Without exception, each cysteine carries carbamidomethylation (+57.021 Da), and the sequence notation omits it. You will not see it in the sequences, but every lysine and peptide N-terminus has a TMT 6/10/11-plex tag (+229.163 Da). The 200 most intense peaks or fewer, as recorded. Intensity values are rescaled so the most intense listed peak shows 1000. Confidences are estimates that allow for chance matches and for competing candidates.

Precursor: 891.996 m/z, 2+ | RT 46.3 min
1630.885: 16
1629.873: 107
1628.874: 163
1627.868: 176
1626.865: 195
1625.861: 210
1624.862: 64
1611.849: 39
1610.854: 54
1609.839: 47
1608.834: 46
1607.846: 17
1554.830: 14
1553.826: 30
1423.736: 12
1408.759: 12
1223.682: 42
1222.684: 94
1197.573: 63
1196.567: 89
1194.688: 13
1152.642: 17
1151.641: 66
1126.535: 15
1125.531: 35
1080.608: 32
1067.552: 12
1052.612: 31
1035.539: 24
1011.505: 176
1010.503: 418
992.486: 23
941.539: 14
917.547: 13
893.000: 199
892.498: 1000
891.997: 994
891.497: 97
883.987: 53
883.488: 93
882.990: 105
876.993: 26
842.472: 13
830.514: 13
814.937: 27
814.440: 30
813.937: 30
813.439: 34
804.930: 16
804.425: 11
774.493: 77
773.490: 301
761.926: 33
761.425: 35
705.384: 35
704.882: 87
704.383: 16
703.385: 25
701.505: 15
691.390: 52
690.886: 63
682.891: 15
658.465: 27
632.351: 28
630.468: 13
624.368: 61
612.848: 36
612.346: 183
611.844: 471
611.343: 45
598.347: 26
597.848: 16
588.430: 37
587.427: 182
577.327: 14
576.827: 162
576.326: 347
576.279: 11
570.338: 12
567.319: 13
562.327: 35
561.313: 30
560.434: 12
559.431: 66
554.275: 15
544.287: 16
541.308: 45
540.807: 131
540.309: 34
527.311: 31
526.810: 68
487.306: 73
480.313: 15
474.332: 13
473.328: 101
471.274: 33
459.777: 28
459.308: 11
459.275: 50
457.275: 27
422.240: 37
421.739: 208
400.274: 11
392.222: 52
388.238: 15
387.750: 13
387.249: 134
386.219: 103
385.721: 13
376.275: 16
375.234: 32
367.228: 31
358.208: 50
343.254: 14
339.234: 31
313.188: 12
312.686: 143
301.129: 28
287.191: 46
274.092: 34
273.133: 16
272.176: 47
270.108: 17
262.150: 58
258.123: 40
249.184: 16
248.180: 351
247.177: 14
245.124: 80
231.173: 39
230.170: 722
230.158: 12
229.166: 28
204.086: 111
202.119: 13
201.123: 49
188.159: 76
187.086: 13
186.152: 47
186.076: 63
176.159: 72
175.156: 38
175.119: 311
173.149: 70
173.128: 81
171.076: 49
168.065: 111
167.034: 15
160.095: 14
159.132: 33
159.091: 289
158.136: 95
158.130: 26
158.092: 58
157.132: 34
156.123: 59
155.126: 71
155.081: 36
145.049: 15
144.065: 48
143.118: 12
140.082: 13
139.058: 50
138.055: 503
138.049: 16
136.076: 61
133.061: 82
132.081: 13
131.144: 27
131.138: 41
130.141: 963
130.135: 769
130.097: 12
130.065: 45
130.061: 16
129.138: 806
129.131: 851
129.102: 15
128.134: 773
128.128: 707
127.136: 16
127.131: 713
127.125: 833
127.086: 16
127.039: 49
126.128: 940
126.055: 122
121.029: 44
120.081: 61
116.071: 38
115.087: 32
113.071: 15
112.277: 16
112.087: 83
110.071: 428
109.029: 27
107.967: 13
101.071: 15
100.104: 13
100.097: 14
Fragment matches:
175.119 → y1
262.150 → y2
375.234 → y3
561.313 → y4
632.351 → y5
703.385 → y6
1010.503 → y9
1125.531 → y10
1196.567 → y11
587.427 → b1
658.465 → b2
773.490 → b3
830.514 → b4
917.547 → b5
1080.608 → b6
540.807 → b6^2
1151.641 → b7
576.326 → b7^2
1222.684 → b8
611.844 → b8^2
1408.759 → b9
704.882 → b9^2
761.425 → b10^2
158.092 → y1-NH3
245.124 → y2-NH3
358.208 → y3-NH3
544.287 → y4-NH3
992.486 → y9-H2O
567.319 → b7-H2O^2
559.431 → a1
630.468 → a2
1052.612 → a6
1194.688 → a8
882.990 → precursor-H2O^2
891.997 → precursor^2
112.087 → R-NH3 immonium
136.076 → Y immonium
159.091 → W immonium
230.170 → tag ion
126.128 → reporter
127.125 → reporter
127.131 → reporter
127.136 → reporter
128.128 → reporter
128.134 → reporter
129.131 → reporter
129.138 → reporter
130.135 → reporter
130.141 → reporter
131.138 → reporter
131.144 → reporter
160.095 → W immonium 13C
231.173 → tag ion 13C
541.308 → b6^2 13C
560.434 → a1 13C
576.827 → b7^2 13C
577.327 → b7^2 13C2
588.430 → b1 13C
612.346 → b8^2 13C
612.848 → b8^2 13C2
704.383 → y6 13C
705.384 → b9^2 13C
761.926 → b10^2 13C
774.493 → b3 13C
883.488 → precursor-H2O^2 13C
883.987 → precursor-H2O^2 13C2
892.498 → precursor^2 13C
893.000 → precursor^2 13C2
1011.505 → y9 13C
1126.535 → y10 13C
1152.642 → b7 13C
1197.573 → y11 13C
1223.682 → b8 13C
Peptide call: KADGSYAAWLSR (99%)
Cleavages seen: 11 of 11
Precursor neutral mass: 1781.977 Da
Residues the ladder does not order: none

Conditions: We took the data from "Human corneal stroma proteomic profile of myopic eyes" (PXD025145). The biological source of the sample is Homo sapiens. Cross-sectional case-control study comparing the corneal stroma proteome of eyes with low versus high myopia, using lenticules removed during small incision lenticule extraction surgery. Nine eyes per group were pooled into three mixtures per group, labelled with TMT and analysed together in one multiplex split into fractions; key proteins were validated by PRM. The sample was digested using trypsin. Run on Q Exactive, fragmented with HCD.